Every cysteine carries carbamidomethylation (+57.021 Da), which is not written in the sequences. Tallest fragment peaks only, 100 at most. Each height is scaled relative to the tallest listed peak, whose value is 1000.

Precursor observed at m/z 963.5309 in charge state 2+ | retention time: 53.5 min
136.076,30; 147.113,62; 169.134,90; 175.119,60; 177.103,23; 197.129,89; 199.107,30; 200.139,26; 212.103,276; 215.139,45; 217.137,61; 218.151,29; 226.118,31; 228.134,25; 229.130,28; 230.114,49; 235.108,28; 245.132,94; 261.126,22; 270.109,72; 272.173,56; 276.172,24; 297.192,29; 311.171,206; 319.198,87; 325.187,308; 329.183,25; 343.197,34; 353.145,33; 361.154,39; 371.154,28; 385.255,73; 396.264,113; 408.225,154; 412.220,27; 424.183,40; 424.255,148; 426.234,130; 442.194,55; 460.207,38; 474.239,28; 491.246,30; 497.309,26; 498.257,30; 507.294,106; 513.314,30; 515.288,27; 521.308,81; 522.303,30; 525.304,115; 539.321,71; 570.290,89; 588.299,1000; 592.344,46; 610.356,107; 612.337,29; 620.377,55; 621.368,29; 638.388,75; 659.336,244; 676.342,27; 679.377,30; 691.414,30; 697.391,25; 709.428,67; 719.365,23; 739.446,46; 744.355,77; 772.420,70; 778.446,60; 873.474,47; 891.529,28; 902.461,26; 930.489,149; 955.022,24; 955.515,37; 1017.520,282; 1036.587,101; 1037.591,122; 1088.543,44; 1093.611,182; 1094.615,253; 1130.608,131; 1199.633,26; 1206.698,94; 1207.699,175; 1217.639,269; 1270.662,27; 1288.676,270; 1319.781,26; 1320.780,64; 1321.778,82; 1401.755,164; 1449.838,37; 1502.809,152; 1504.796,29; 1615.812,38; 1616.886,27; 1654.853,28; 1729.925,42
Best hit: VPNLTLASLSGTLAPGDTAK
How sure: 99%
Modifications: none | Molecular formula: C84H144N22O29 | Precursor mass error: +0.2 ppm | Explained intensity: 67% | Bonds covered: 17 of 19 | Measured neutral mass: 1925.047 Da | Order taken from the database: V1-P2, G16-D17
What each peak is:
147.113	y1
169.134	a2
197.129	b2
200.139	y2-H2O
212.103	int. PN
215.139	int. LT
218.151	y2
226.118	int. APG
228.134	int. NL
270.109	int. PGD
311.171	b3
319.198	y3
325.187	int. PNL
329.183	int. NLT
343.197	int. GTLA
371.154	int. PGDT
396.264	a4
424.255	b4
426.234	int. PNLT
442.194	int. PGDTA
491.246	y5
497.309	a5
507.294	b5-H2O
525.304	b5
539.321	int. PNLTL
570.290	y6-H2O
588.299	y6
610.356	int. PNLTLA
620.377	b6-H2O
638.388	b6
659.336	y7
691.414	b7-H2O
709.428	b7
772.420	y8
778.446	b8-H2O
873.474	y9
891.529	b9-H2O
930.489	y10
955.022	precursor-NH3²⁺
955.515	precursor-NH3²⁺ isotope
1017.520	y11
1130.608	y12
1199.633	y13-H2O
1217.639	y13
1270.662	y14-H2O
1288.676	y14
1401.755	y15
1502.809	y16
1729.925	y18
Looks chimeric with: MLMTQIIGPAQNIQPIR, charge 2, m/z 962.53; its peaks: y1 175.119, b2 245.132, y3 385.255, y4 513.314, y9 1036.587, y10 1093.611, y11 1206.698, y12 1319.781

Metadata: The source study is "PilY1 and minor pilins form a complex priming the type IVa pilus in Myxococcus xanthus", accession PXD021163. Sample species: Myxococcus xanthus DK 1622. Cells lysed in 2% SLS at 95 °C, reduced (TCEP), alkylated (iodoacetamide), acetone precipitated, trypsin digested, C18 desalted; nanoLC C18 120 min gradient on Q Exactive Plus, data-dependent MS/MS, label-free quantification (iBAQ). Sample conditions: strain: DK1622 derivative. Digestion was done with trypsin.